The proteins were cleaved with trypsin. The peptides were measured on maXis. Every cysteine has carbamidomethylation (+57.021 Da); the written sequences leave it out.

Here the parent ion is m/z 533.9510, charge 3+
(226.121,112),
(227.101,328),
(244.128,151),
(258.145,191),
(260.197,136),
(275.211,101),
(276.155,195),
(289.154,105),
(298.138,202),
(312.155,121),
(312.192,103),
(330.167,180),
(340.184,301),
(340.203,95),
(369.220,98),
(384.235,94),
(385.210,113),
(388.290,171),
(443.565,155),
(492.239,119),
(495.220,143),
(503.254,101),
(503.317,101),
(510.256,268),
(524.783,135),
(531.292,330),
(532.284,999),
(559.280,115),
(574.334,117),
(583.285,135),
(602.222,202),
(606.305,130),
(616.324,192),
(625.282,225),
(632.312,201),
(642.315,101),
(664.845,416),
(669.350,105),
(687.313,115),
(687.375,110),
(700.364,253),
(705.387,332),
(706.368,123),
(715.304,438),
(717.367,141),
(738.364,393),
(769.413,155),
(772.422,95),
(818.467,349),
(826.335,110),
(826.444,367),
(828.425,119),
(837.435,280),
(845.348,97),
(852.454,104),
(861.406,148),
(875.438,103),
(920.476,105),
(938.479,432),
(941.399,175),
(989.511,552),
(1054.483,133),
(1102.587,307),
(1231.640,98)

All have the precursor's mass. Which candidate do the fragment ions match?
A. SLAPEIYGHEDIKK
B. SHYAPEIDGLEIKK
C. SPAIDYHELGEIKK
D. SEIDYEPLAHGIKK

A

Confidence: confident, 99%
Peak labels:
m/z 275.211: y2+
m/z 298.138: internal APE
m/z 340.184: internal PEI
m/z 369.220: b4+
m/z 385.210: y6++
m/z 388.290: y3+
m/z 443.565: y11+++
m/z 495.220: internal HEDI
m/z 503.317: y4+
m/z 616.324: y10++
m/z 664.845: y11++
m/z 700.364: y12++
m/z 769.413: y6+
m/z 826.444: y7+
m/z 989.511: y8+
m/z 1102.587: y9+
m/z 1231.640: y10+
Apparently also in the isolation window: KTVIDSFEK, charge 2, m/z 533.79; its peaks: y2+ 276.155, y4+ 510.256, y5+ 625.282, y6+ 738.364, y7+ 837.435, b8+ 920.476, y8+ 938.479